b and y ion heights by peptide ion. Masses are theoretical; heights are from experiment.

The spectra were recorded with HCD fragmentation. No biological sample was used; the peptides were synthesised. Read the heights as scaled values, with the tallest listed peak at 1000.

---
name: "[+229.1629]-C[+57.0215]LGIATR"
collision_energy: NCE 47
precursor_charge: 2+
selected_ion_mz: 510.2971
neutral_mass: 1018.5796
mz: [175.119,276.167,347.204,390.201,460.288,503.285,517.309,560.306,630.393,673.390,744.428]
intensity: [930,70,70,490,30,210,130,1000,120,300,100]
label: ["y1","y2","y3","b1","y4","b2","y5","b3","y6","b4","b5"]

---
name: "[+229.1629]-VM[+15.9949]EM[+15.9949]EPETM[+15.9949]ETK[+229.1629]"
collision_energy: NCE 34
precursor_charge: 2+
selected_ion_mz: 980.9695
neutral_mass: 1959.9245
mz: [329.239,376.276,476.274,477.323,540.776,605.317,606.366,752.352,753.401,854.449,881.395,1080.544,1209.587,1356.622]
intensity: [1000,800,210,700,80,280,280,110,610,190,340,490,90,80]
label: ["b1","y1","b2","y2","y7++","b3","y3","b4","y4","y5","b5","y7","y8","y9"]

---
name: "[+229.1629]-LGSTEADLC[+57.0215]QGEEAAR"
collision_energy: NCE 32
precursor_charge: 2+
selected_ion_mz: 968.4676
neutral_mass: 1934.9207
mz: [175.119,246.156,317.193,343.254,400.276,446.236,487.308,575.278,588.355,632.300,717.398,760.358,788.435,903.462,920.389,1016.546,1033.473,1148.500,1176.577,1219.537,1304.635,1348.580,1361.657,1449.627,1490.699,1536.659,1593.681,1619.742,1690.779,1761.816]
intensity: [360,60,310,540,200,260,210,30,130,140,340,80,170,1000,140,290,940,140,140,240,100,110,40,100,100,90,340,80,40,90]
label: ["y1","y2","y3","b1","b2","y4","b3","y5","b4","y6","b5","y7","b6","b7","y8","b8","y9","y10","b9","y11","b10","y12","b11","y13","b12","y14","y15","b13","b14","b15"]

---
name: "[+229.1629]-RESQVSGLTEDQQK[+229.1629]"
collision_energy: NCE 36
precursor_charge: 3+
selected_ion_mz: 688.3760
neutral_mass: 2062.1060
mz: [301.677,365.706,376.276,386.271,415.240,458.756,487.267,504.334,515.314,543.809,594.333,602.346,632.393,658.854,716.367,730.405,731.391,747.420,780.397,829.473,844.426,876.462,916.505,973.526,977.510,1086.610,1147.616,1234.648,1431.728]
intensity: [42,250,1000,42,208,292,625,708,83,583,375,83,667,250,875,250,83,625,125,125,125,458,83,417,500,167,83,83,83]
label: ["b3++","b4++","y1","b1","b5++","b6++","b7++","y2","b2","b8++","b9++","b3","y3","b10++","b11++","b4","y11++","y4","b12++","b5","b13++","y5","b6","b7","y6","b8","y8","y9","b11"]

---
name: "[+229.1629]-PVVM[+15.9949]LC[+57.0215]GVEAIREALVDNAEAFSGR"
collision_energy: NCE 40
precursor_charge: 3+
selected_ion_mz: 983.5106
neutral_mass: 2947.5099
mz: [175.119,232.140,319.172,327.223,426.291,466.241,525.360,537.278,666.321,672.395,737.358,767.884,785.479,824.426,851.401,859.945,966.428,1002.531,1049.566,1065.496,1082.526,1101.600,1139.068,1178.580,1230.642,1249.617,1378.660]
intensity: [230,60,90,50,450,50,370,400,60,80,80,50,50,40,1000,300,200,180,50,180,80,50,110,140,220,210,140]
label: ["y1","y2","y3","b1","b2","y4","b3","y5","y6","b4","y7","y14++","b5","y15++","y8","y16++","y9","b7","b17++","y10","y20++","b8","y21++","y11","b9","y12","y13"]

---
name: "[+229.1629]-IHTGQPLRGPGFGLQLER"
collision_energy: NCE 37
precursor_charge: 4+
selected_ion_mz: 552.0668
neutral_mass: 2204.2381
mz: [175.119,240.660,291.184,304.162,319.695,343.254,383.724,417.246,448.596,480.313,480.609,516.626,545.304,566.843,581.361,595.354,615.341,638.382,658.388,671.883,672.391,715.410,720.410,745.925,766.441,774.436,784.439,812.950,830.978,862.478,863.494,895.007,919.500,1016.552,1073.574]
intensity: [270,180,120,70,100,270,140,190,10,280,10,30,270,20,40,30,30,140,80,60,160,130,1000,50,110,280,80,230,50,20,70,20,30,40,80]
label: ["y1","b2++","b3++","y2","b4++","b1","b5++","y3","b11+++","b2","y13+++","b13+++","y4","b8++","b3","b9++","y11++","b4","y5","y12++","b11++","y6","y13++","b12++","b5","b13++","y14++","y15++","b14++","y7","b6","b15++","y8","y9","y10"]

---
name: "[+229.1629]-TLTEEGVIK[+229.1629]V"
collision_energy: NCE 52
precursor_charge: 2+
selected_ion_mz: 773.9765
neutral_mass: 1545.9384
mz: [331.218,444.302,475.344,545.350,588.428,674.392,803.435,860.456,959.525]
intensity: [1000,450,200,280,80,270,200,240,30]
label: ["b1","b2","y2","b3","y3","b4","b5","b6","b7"]

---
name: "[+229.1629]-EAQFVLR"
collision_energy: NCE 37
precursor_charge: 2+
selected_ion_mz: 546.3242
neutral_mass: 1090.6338
mz: [175.119,288.203,359.213,387.271,430.250,534.340,558.308,662.398,705.377,733.436,804.445,917.529]
intensity: [1000,70,210,40,120,60,600,40,580,210,320,90]
label: ["y1","y2","b1","y3","b2","y4","b3","y5","b4","y6","b5","b6"]

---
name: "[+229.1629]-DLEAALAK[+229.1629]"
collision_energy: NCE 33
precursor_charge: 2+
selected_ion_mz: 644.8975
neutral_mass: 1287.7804
mz: [345.197,376.276,447.313,458.281,560.397,587.324,631.434,658.361,702.471,729.398,831.514,842.482,913.519,944.598]
intensity: [1000,690,640,390,400,730,410,430,440,460,200,300,160,170]
label: ["b1","y1","y2","b2","y3","b3","y4","b4","y5","b5","y6","b6","b7","y7"]

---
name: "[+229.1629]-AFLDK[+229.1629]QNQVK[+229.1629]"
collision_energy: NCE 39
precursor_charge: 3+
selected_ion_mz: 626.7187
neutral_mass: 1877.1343
mz: [301.207,376.276,448.276,475.344,517.326,561.360,581.355,601.885,603.403,638.377,659.398,676.387,702.406,715.940,717.446,751.940,789.474,845.504,1033.645,1161.703,1275.746,1403.805]
intensity: [750,960,440,390,150,180,180,1000,190,220,140,800,310,120,220,140,190,110,20,30,30,10]
label: ["b1","y1","b2","y2","b5++","b3","b6++","y6++","y3","b7++","y7++","b4","b8++","y8++","y4","b9++","y9++","y5","b5","b6","b7","b8"]

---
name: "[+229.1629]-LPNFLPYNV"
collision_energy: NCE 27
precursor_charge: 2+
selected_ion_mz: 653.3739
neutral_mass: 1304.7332
mz: [232.129,343.254,395.193,492.245,554.350,605.329,701.418,814.502,1074.619]
intensity: [140,70,20,470,50,20,250,1000,70]
label: ["y2","b1","y3","y4","b3","y5","b4","b5","b7"]

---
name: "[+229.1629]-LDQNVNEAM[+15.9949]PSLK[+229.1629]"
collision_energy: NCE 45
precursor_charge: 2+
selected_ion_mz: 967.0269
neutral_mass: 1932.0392
mz: [343.254,376.276,458.281,489.360,576.392,586.340,673.445,700.383,799.451,913.494,1042.537,1113.574]
intensity: [290,400,1000,190,60,330,310,590,180,210,150,40]
label: ["b1","y1","b2","y2","y3","b3","y4","b4","b5","b6","b7","b8"]